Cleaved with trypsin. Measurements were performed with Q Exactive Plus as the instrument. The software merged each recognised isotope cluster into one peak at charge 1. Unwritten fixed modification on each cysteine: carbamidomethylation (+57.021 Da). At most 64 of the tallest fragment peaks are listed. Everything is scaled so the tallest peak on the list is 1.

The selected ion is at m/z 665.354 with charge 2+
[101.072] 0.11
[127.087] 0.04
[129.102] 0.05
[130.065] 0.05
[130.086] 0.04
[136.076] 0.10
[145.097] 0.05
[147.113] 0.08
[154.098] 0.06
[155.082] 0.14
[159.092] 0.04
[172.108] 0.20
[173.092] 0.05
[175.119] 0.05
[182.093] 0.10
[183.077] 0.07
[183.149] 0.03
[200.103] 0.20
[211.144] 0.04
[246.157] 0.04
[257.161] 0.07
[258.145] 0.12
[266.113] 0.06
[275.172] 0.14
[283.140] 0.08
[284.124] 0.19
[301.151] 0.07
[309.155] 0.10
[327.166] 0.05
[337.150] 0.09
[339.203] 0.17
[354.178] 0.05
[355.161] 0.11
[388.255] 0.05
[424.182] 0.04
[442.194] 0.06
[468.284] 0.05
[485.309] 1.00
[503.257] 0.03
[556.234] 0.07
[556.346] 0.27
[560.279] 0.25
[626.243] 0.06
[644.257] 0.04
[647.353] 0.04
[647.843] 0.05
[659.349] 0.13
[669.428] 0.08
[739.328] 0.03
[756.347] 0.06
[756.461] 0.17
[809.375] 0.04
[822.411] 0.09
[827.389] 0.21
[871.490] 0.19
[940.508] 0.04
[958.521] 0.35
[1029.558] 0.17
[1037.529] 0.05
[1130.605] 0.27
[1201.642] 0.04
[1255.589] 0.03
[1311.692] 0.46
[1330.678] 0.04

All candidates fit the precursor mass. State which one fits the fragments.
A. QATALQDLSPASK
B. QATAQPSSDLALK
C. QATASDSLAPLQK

C, that is, QATASDSLAPLQK.

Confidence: confident, 99%
Labelled peaks: 101.07 [a1]; 129.10 [y1-H2O]; 130.09 [y1-NH3]; 145.10 [AT-CO internal]; 147.11 [y1]; 155.08 [AT-H2O internal]; 172.11 [a2]; 173.09 [AT internal]; 182.09 [b2-H2O]; 183.08 [b2-NH3]; 183.15 [PL-CO internal]; 200.10 [b2]; 211.14 [PL internal]; 257.16 [y2-H2O]; 258.15 [y2-NH3]; 275.17 [y2]; 283.14 [b3-H2O]; 284.12 [b3-NH3]; 301.15 [b3]; 339.20 [PLQ internal]; 354.18 [b4-H2O]; 355.16 [b4-NH3]; 388.26 [y3]; 442.19 [b5-NH3]; 468.28 [y4-NH3]; 485.31 [y4]; 556.23 [b6-H2O]; 556.35 [y5]; 644.26 [b7-NH3]; 669.43 [y6]; 756.35 [b8-H2O]; 756.46 [y7]; 827.39 [b9-H2O]; 871.49 [y8]; 940.51 [y9-H2O]; 958.52 [y9]; 1029.56 [y10]; 1037.53 [b11-H2O]; 1130.61 [y11]; 1201.64 [y12]